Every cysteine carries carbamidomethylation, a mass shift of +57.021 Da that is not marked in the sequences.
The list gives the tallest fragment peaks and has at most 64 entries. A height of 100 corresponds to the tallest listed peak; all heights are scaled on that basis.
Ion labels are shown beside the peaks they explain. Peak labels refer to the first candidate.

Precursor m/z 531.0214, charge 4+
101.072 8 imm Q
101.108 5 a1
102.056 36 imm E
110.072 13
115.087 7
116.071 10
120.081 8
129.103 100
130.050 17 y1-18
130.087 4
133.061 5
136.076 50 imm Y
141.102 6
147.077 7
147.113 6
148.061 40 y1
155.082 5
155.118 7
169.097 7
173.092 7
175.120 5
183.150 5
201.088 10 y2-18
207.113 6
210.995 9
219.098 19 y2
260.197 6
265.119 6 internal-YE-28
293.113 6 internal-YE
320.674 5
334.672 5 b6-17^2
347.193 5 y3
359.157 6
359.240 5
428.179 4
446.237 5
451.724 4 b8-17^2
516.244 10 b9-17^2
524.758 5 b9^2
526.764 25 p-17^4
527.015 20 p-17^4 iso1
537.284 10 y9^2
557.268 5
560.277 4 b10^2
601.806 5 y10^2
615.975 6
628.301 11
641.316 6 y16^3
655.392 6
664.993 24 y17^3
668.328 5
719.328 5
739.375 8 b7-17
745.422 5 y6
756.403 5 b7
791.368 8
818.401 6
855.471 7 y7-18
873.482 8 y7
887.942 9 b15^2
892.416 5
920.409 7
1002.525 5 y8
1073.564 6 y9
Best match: KAEREAAYEAEQERIKAE (confidence 0.99)
Calculated mass: 2120.0498 Da
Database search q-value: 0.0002
Neutral mass: 2120.056 Da
Order taken from the database: E3-A7, E13-I15

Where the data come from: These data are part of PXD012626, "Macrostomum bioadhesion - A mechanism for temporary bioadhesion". The material is from Macrostomum lignano. Footprint, tail tissue or PNA pull-down proteins reduced (DTT), alkylated (iodoacetamide), digested with trypsin, chymotrypsin, V8, LysC or LysN, ZipTip C18 cleanup; nano-HPLC C18 column coupled to Q Exactive. The sample: strain: DV1; material: tail tissue; extract: deglycosylated. Protein digestion was performed with Lys-N. Instrument: Q Exactive, HCD.